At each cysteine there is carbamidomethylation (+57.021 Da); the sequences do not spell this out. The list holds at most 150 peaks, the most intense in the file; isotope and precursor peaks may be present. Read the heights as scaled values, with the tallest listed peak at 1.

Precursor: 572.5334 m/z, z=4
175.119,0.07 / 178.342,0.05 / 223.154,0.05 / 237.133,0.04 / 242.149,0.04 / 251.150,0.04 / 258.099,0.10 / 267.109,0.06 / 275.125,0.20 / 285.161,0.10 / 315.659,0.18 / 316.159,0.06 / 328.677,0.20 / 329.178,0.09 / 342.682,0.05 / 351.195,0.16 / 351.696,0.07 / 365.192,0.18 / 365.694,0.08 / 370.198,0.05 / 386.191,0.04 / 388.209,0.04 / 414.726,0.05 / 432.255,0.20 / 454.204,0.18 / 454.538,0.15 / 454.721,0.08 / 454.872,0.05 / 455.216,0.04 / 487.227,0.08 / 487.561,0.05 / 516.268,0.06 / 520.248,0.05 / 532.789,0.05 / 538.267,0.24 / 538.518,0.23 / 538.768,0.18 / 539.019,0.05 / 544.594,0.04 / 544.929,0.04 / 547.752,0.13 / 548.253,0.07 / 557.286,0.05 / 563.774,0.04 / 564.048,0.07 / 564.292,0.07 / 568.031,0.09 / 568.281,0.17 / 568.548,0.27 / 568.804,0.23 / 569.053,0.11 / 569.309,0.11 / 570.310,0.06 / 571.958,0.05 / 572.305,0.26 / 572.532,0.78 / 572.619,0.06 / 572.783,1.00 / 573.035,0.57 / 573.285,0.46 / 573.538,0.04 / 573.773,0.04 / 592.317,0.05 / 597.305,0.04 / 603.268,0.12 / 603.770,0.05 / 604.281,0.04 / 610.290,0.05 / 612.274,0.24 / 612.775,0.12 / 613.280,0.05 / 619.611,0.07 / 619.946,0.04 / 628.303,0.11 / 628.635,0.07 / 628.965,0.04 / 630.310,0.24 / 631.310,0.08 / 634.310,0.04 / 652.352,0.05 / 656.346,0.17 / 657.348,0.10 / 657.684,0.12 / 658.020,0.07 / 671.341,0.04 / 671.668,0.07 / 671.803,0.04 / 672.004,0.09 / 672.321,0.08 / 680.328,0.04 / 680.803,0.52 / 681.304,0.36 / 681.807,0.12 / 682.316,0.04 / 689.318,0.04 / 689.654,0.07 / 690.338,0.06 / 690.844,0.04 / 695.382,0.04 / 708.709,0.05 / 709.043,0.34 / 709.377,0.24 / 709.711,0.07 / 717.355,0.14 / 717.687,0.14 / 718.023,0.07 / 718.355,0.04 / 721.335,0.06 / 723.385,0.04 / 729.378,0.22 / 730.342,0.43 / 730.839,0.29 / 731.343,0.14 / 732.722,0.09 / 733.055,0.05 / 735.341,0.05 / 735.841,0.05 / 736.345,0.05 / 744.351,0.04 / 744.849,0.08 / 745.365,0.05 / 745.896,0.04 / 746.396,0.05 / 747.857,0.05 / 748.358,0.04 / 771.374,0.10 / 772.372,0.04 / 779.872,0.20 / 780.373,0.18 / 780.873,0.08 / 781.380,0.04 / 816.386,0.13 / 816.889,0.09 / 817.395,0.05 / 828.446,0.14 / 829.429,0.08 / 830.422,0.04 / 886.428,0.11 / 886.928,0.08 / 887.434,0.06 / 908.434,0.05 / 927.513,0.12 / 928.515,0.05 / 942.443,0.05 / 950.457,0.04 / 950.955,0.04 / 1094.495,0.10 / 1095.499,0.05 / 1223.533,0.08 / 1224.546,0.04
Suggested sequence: HHIQNVVVHEGEHDSHGSIR
How sure: confident, 99%
Not ruled out: none
Modifications: none
Elemental formula: C96H147N35O31
Monoisotopic mass: 2286.1002 Da
Precursor mass error: +1.9 ppm
Explained intensity: 73%
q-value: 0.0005
Protein's organism: Arabidopsis thaliana
Observed mass: 2286.104 Da
Order taken from the database: G11-E12, G17-I19
Identified fragments:
175.119 → y1
223.154 → internal HI-CO
237.133 → internal VH
242.149 → internal IQ
251.150 → internal HI
267.109 → internal HE
275.125 → b2
285.161 → y5 2+
315.659 → b5 2+
316.159 → b5 2+ 13C
328.677 → y6 2+
329.178 → y6 2+ 13C
365.192 → b6 2+
365.694 → b6 2+ 13C
370.198 → b3-H2O
386.191 → y7 2+
388.209 → b3
414.726 → b7 2+
432.255 → y4
454.204 → y12 3+
454.538 → y12 3+ 13C
454.721 → y8 2+
454.872 → y12 3+ 13C2
487.227 → y13 3+
487.561 → y13 3+ 13C
516.268 → b4
520.248 → y14 3+
532.789 → b9 2+
538.267 → y19 4+
538.518 → y19 4+ 13C
538.768 → y19 4+ 13C2
539.019 → y19 4+ 13C3
544.594 → b14 3+
544.929 → b14 3+ 13C
547.752 → y10 2+
548.253 → y10 2+ 13C
568.031 → precursor-H2O 4+
568.281 → precursor-NH3 4+
572.532 → precursor 4+
572.783 → precursor 4+ 13C
573.035 → precursor 4+ 13C2
573.285 → precursor 4+ 13C3
597.305 → b10 2+
603.268 → y11-H2O 2+
603.770 → y11-H2O 2+ 13C
612.274 → y11 2+
612.775 → y11 2+ 13C
613.280 → y11 2+ 13C2
630.310 → b5
631.310 → b5 13C
656.346 → y6
657.348 → y6 13C
671.668 → y18 3+
671.803 → y12-H2O 2+
672.004 → y18 3+ 13C
680.803 → y12 2+
681.304 → y12 2+ 13C
681.807 → y12 2+ 13C2
690.338 → b12 2+
690.844 → b12 2+ 13C
717.355 → y19 3+
717.687 → y19 3+ 13C
718.023 → y19 3+ 13C2
718.355 → y19 3+ 13C3
721.335 → y13-H2O 2+
729.378 → b6
730.342 → y13 2+
730.839 → y13 2+ 13C
731.343 → y13 2+ 13C2
771.374 → y7
772.372 → y7 13C
779.872 → y14 2+
780.373 → y14 2+ 13C
780.873 → y14 2+ 13C2
781.380 → y14 2+ 13C3
816.386 → b14 2+
816.889 → b14 2+ 13C
817.395 → b14 2+ 13C2
828.446 → b7
886.428 → y16 2+
886.928 → y16 2+ 13C
887.434 → y16 2+ 13C2
908.434 → y8
927.513 → b8
928.515 → b8 13C
950.457 → y17 2+
950.955 → y17 2+ 13C
1094.495 → y10
1095.499 → y10 13C
1223.533 → y11
1224.546 → y11 13C

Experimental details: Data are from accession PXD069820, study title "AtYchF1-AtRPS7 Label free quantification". Biological source: Arabidopsis thaliana. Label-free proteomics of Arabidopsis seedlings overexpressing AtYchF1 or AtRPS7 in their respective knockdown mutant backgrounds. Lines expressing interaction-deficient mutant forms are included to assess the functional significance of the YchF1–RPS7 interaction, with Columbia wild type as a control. Sample details: material: whole seedlings; time: 11 days old. Proteolysis: trypsin. The instrument was Orbitrap Fusion Lumos, and the fragmentation method was HCD.